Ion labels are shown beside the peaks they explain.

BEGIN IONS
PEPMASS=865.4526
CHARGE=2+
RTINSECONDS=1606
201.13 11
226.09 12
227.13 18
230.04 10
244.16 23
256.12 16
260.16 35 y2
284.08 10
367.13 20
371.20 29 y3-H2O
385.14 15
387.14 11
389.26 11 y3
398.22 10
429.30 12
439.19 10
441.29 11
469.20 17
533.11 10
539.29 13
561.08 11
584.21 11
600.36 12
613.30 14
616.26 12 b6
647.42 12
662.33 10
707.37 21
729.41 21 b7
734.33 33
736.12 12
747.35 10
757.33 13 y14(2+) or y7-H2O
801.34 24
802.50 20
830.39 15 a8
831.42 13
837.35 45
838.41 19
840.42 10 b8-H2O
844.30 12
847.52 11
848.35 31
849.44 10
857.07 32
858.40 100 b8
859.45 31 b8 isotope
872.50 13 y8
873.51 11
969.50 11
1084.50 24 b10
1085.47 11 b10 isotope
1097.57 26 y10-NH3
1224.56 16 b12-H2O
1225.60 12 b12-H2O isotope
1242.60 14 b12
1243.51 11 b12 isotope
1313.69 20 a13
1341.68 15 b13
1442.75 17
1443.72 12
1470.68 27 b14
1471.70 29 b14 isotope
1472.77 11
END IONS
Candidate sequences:
- ESRGSVLEPEGTVEIK 0.99
Formula: C73H124N20O28 | Explained intensity: 43% | Backbone bonds with an ion: 7 of 15 | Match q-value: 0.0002 | From protein: Acetyl-CoA carboxylase 1 (ACACA, Q13085) | Position in protein: 2112-2127 | Protein's organism: Homo sapiens | Order not fixed by the main ion series: E1-V6, P9-E10, G11-T12, I15-K16

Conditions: The sample was sourced from Homo sapiens. Recorded for this sample: strain: HEK293A; material: cells; genotype: co-transfected NTD-RRP1B and CTD-PP1g split TurboID; treatment: biotin labeling; time: 4 h biotin labeling; extract: streptavidin affinity purification, on-bead digestion. Protease: trypsin. Note that the data were acquired on LTQ Orbitrap with HCD fragmentation. Fragment masses are of low resolution, good to about 0.5 m/z.